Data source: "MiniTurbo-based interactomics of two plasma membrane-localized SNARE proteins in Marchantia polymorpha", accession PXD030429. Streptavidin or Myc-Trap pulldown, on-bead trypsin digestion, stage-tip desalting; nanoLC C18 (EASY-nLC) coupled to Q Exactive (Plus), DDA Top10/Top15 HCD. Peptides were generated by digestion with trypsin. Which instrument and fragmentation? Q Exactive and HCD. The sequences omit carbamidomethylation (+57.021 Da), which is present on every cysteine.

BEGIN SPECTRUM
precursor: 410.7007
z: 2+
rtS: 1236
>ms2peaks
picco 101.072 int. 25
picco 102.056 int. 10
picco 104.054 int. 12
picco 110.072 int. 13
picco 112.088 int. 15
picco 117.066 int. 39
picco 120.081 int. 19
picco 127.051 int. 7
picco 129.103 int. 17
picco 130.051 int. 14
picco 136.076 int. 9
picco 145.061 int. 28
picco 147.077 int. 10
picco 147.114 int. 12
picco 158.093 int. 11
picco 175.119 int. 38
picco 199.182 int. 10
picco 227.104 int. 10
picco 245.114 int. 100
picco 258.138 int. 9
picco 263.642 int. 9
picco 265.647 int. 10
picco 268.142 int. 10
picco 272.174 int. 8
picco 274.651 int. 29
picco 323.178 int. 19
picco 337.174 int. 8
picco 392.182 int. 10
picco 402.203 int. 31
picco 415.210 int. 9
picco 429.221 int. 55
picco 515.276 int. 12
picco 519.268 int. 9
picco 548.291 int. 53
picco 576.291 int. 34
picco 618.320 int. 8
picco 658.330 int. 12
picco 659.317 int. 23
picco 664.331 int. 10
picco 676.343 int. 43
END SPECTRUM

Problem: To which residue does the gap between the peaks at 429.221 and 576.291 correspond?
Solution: A gap of 147.070 fits phenylalanine (F), residue mass 147.068.

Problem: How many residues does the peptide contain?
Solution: It contains 7 residues.

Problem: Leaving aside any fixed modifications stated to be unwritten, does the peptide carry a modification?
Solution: No modifications to list.

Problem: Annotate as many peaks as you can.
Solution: y2 at 245.114; b4 at 429.221; y5 at 676.343; a2 at 117.066; b5 at 576.291; b2 at 145.061; Q immonium at 101.072; y5-17 at 659.317; F immonium at 120.081; R-17 immonium at 112.088; y1-18 at 130.051; y5-18 at 658.330; E immonium at 102.056; y2-18 at 227.104; y3 at 392.182; internal-SQRF at 519.268; b6^2+ at 337.174; b2-18 at 127.051

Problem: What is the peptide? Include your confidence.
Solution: GSQRFPE (prob. 0.98)

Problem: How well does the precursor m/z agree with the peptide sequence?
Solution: Against the calculated m/z of 410.7010, the error is -0.8 ppm.

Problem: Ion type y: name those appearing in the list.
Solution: y2, y3 and y5.

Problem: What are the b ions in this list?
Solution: b2, b4, b5 and b6.

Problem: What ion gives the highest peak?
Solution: That's y2 at m/z 245.114, in other words the last 2 residues (PE), charge 1+.